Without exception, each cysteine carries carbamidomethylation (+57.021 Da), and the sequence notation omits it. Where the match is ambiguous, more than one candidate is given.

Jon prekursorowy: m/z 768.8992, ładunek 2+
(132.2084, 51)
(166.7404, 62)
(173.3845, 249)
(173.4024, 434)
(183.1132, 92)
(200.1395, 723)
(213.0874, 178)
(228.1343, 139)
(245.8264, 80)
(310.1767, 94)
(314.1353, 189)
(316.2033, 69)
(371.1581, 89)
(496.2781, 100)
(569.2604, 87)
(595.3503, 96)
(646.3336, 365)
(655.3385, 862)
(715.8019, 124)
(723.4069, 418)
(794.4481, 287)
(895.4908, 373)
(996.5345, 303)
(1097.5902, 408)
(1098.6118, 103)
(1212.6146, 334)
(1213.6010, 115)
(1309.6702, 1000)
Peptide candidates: unidentified
Precursor neutral mass: 1535.784 Da

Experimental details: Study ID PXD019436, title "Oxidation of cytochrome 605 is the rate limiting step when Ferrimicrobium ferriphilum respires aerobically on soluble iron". The sample was prepared from Ferrimicrobium acidiphilum DSM 19497. Digestion enzyme: trypsin. Which instrument and fragmentation? Orbitrap Fusion and HCD.